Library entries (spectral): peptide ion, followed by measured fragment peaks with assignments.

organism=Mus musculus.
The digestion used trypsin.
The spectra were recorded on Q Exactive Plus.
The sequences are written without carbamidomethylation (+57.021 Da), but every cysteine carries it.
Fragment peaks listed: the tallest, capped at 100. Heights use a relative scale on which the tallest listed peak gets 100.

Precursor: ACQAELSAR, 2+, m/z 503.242
BEGIN PEAKS
<p m="70.07" h="8"/>
<p m="72.08" h="4"/>
<p m="84.04" h="14"/> = imm. E-H2O
<p m="84.08" h="5"/>
<p m="86.10" h="10"/> = imm. L/I
<p m="89.07" h="87"/>
<p m="101.07" h="49"/> = imm. Q
<p m="102.06" h="2"/> = imm. E
<p m="110.07" h="2"/>
<p m="113.07" h="1"/>
<p m="115.09" h="25"/>
<p m="116.02" h="1"/>
<p m="126.05" h="2"/>
<p m="129.07" h="1"/>
<p m="129.10" h="8"/>
<p m="130.09" h="1"/>
<p m="133.04" h="13"/> = imm. C(cam)
<p m="136.08" h="1"/>
<p m="141.07" h="6"/>
<p m="144.01" h="1"/>
<p m="147.11" h="4"/>
<p m="155.08" h="2"/>
<p m="158.09" h="6"/> = y1-NH3
<p m="172.11" h="2"/> = internal-QA-CO
<p m="172.51" h="1"/>
<p m="175.12" h="20"/> = y1
<p m="178.06" h="8"/>
<p m="181.06" h="2"/>
<p m="181.10" h="1"/>
<p m="181.67" h="1"/>
<p m="182.09" h="1"/>
<p m="183.08" h="4"/> = internal-AE-H2O
<p m="198.02" h="2"/>
<p m="198.09" h="3"/>
<p m="200.10" h="6"/> = internal-QA
<p m="201.09" h="2"/> = internal-AE
<p m="201.12" h="2"/> = internal-LS
<p m="204.08" h="32"/> = a2
<p m="204.13" h="1"/>
<p m="215.05" h="41"/>
<p m="226.08" h="2"/>
<p m="229.13" h="4"/> = y2-NH3
<p m="232.07" h="53"/> = b2
<p m="246.15" h="11"/> = y2
<p m="249.10" h="5"/>
<p m="252.10" h="2"/>
<p m="269.12" h="7"/>
<p m="271.09" h="1"/>
<p m="272.07" h="4"/>
<p m="289.10" h="12"/> = internal-CQ
<p m="296.16" h="1"/>
<p m="297.12" h="8"/>
<p m="299.06" h="1"/>
<p m="311.13" h="2"/> = internal-QAE-H2O
<p m="312.12" h="4"/>
<p m="312.15" h="1"/>
<p m="316.16" h="4"/> = y3-NH3
<p m="329.15" h="2"/> = internal-QAE
<p m="333.19" h="28"/> = y3
<p m="343.11" h="1"/> = b3-NH3
<p m="350.68" h="1"/>
<p m="360.13" h="15"/> = b3
<p m="378.70" h="20"/> = y7-H2O++
<p m="383.19" h="1"/>
<p m="396.71" h="1"/>
<p m="404.70" h="8"/>
<p m="429.24" h="2"/> = y4-NH3
<p m="431.17" h="3"/> = b4
<p m="434.86" h="1"/>
<p m="440.61" h="1"/>
<p m="446.21" h="2"/>
<p m="446.27" h="37"/> = y4
<p m="450.21" h="2"/>
<p m="458.72" h="5"/> = y8-H2O++
<p m="459.21" h="7"/> = y8-NH3++
<p m="467.72" h="7"/> = y8++
<p m="557.30" h="5"/> = y5-H2O
<p m="558.29" h="2"/> = y5-NH3
<p m="575.31" h="44"/> = y5
<p m="628.34" h="2"/> = y6-H2O
<p m="638.36" h="2"/>
<p m="646.35" h="93"/> = y6
<p m="739.37" h="2"/>
<p m="756.40" h="13"/> = y7-H2O
<p m="757.38" h="31"/> = y7-NH3
<p m="759.10" h="1"/>
<p m="774.41" h="100"/> = y7
END PEAKS
Chance of being right: 99%

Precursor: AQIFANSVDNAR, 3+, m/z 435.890
BEGIN PEAKS
<p m="97.06" h="4"/>
<p m="98.98" h="3"/>
<p m="100.11" h="10"/>
<p m="101.07" h="9"/> = imm. Q
<p m="102.06" h="10"/>
<p m="110.07" h="17"/>
<p m="112.09" h="3"/> = imm. R-NH3
<p m="115.09" h="8"/>
<p m="116.07" h="3"/>
<p m="120.08" h="64"/> = imm. F
<p m="123.08" h="3"/>
<p m="129.07" h="4"/>
<p m="129.10" h="33"/>
<p m="130.09" h="10"/>
<p m="133.09" h="3"/>
<p m="136.08" h="68"/>
<p m="141.10" h="3"/>
<p m="143.08" h="3"/>
<p m="147.11" h="20"/>
<p m="155.08" h="3"/>
<p m="158.09" h="9"/> = y1-NH3
<p m="159.11" h="15"/>
<p m="166.05" h="3"/>
<p m="169.09" h="10"/>
<p m="169.13" h="3"/>
<p m="171.11" h="7"/>
<p m="171.15" h="5"/>
<p m="175.09" h="11"/>
<p m="175.12" h="40"/> = y1
<p m="183.08" h="18"/> = b2-NH3
<p m="183.11" h="9"/>
<p m="185.16" h="3"/>
<p m="186.09" h="3"/>
<p m="187.11" h="3"/>
<p m="191.12" h="3"/>
<p m="197.13" h="8"/>
<p m="199.11" h="4"/>
<p m="199.18" h="14"/>
<p m="200.10" h="42"/> = b2
<p m="201.12" h="4"/>
<p m="205.12" h="4"/>
<p m="207.11" h="4"/>
<p m="215.14" h="8"/>
<p m="219.11" h="4"/>
<p m="226.12" h="3"/>
<p m="227.18" h="3"/>
<p m="230.08" h="4"/>
<p m="233.13" h="3"/>
<p m="233.16" h="18"/>
<p m="235.11" h="67"/>
<p m="235.14" h="43"/>
<p m="255.11" h="3"/> = internal-ANS-H2O
<p m="261.13" h="4"/>
<p m="261.16" h="18"/>
<p m="263.10" h="3"/>
<p m="263.14" h="4"/>
<p m="273.12" h="3"/> = internal-ANS
<p m="294.18" h="3"/>
<p m="303.21" h="4"/>
<p m="305.16" h="3"/>
<p m="310.18" h="3"/>
<p m="313.19" h="15"/> = b3
<p m="322.19" h="49"/>
<p m="342.21" h="9"/>
<p m="343.17" h="8"/> = y3-NH3
<p m="360.20" h="39"/> = y3
<p m="383.17" h="3"/>
<p m="386.73" h="34"/>
<p m="407.23" h="25"/>
<p m="458.20" h="4"/> = y4-NH3
<p m="461.27" h="8"/>
<p m="473.28" h="3"/>
<p m="475.23" h="100"/> = y4
<p m="493.28" h="3"/>
<p m="494.24" h="14"/>
<p m="516.31" h="3"/>
<p m="522.26" h="3"/>
<p m="531.29" h="7"/> = b5
<p m="574.28" h="14"/>
<p m="574.37" h="4"/>
<p m="596.35" h="3"/>
<p m="607.34" h="23"/>
<p m="609.26" h="38"/>
<p m="627.34" h="3"/>
<p m="641.35" h="3"/>
<p m="645.35" h="11"/>
<p m="660.37" h="3"/>
<p m="661.32" h="14"/> = y6
<p m="675.40" h="16"/>
<p m="683.42" h="4"/>
<p m="706.41" h="4"/>
<p m="727.38" h="3"/>
<p m="743.43" h="3"/>
<p m="748.35" h="3"/>
<p m="757.37" h="3"/>
<p m="758.44" h="7"/>
<p m="772.45" h="9"/>
<p m="789.41" h="3"/>
<p m="828.39" h="5"/> = y8-H2O
<p m="846.40" h="7"/> = y8
END PEAKS
Chance of being right: 99%

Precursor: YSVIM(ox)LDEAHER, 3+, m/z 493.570
BEGIN PEAKS
<p m="102.06" h="7"/> = imm. E
<p m="104.05" h="3"/> = imm. M
<p m="110.07" h="7"/> = imm. H
<p m="116.07" h="1"/>
<p m="119.05" h="9"/>
<p m="120.08" h="14"/>
<p m="127.09" h="2"/>
<p m="129.10" h="11"/>
<p m="130.09" h="3"/>
<p m="133.09" h="1"/>
<p m="136.08" h="100"/> = imm. Y
<p m="141.10" h="2"/>
<p m="147.04" h="3"/>
<p m="147.11" h="5"/>
<p m="155.08" h="3"/>
<p m="158.09" h="4"/> = y1-NH3
<p m="159.11" h="12"/> = internal-SV-CO
<p m="169.13" h="7"/>
<p m="175.09" h="1"/>
<p m="175.12" h="22"/> = y1
<p m="178.09" h="10"/>
<p m="180.10" h="15"/>
<p m="183.15" h="5"/>
<p m="185.16" h="14"/> = internal-VI-CO
<p m="186.09" h="2"/>
<p m="187.11" h="8"/> = internal-SV
<p m="193.10" h="2"/>
<p m="197.13" h="7"/>
<p m="199.11" h="1"/>
<p m="201.12" h="4"/> = internal-LD-CO
<p m="205.10" h="1"/>
<p m="207.11" h="1"/>
<p m="211.14" h="3"/>
<p m="213.16" h="5"/> = internal-VI
<p m="214.12" h="1"/>
<p m="223.11" h="22"/> = a2
<p m="226.12" h="2"/>
<p m="229.12" h="4"/> = internal-LD
<p m="231.11" h="9"/>
<p m="233.09" h="8"/> = b2-H2O
<p m="233.13" h="6"/> = internal-IM(ox)-CO
<p m="241.08" h="1"/>
<p m="244.10" h="3"/>
<p m="249.12" h="5"/>
<p m="251.10" h="8"/> = b2
<p m="259.11" h="4"/>
<p m="261.13" h="12"/> = internal-IM(ox)
<p m="282.18" h="1"/> = internal-SVI-H2O
<p m="286.12" h="3"/>
<p m="288.20" h="3"/>
<p m="293.14" h="4"/>
<p m="300.19" h="4"/> = internal-SVI
<p m="304.16" h="8"/> = y2
<p m="312.15" h="2"/> = y5-H2O++
<p m="332.16" h="4"/> = b3-H2O
<p m="360.19" h="3"/> = internal-VIM(ox)
<p m="367.69" h="1"/>
<p m="376.15" h="3"/> = internal-M(ox)LD
<p m="399.69" h="4"/>
<p m="435.20" h="1"/> = y7++
<p m="441.22" h="8"/> = y3
<p m="447.22" h="1"/> = internal-SVIM(ox)
<p m="451.27" h="5"/>
<p m="467.22" h="1"/>
<p m="468.21" h="4"/>
<p m="476.73" h="11"/> = y8-CH4SO++
<p m="508.73" h="12"/> = y8++
<p m="512.26" h="14"/> = y4
<p m="524.24" h="3"/>
<p m="533.27" h="10"/> = y9-CH4SO++
<p m="557.37" h="1"/>
<p m="565.27" h="9"/> = y9++
<p m="566.81" h="1"/>
<p m="569.34" h="4"/>
<p m="580.31" h="7"/>
<p m="588.24" h="7"/>
<p m="603.31" h="1"/>
<p m="614.33" h="3"/>
<p m="623.29" h="2"/> = y5-H2O
<p m="626.32" h="3"/>
<p m="641.30" h="16"/> = y5
<p m="674.35" h="2"/>
<p m="691.34" h="5"/>
<p m="701.33" h="3"/>
<p m="702.40" h="2"/>
<p m="709.35" h="7"/>
<p m="756.32" h="28"/> = y6
<p m="773.46" h="1"/>
<p m="787.42" h="1"/>
<p m="801.47" h="1"/>
<p m="851.40" h="1"/> = y7-H2O
<p m="869.25" h="1"/>
<p m="869.41" h="29"/> = y7
<p m="874.46" h="1"/>
<p m="879.38" h="3"/>
<p m="887.48" h="1"/>
<p m="935.42" h="1"/>
<p m="952.45" h="15"/> = y8-CH4SO
<p m="1016.44" h="13"/> = y8
<p m="1065.52" h="5"/>
END PEAKS
Chance of being right: 99%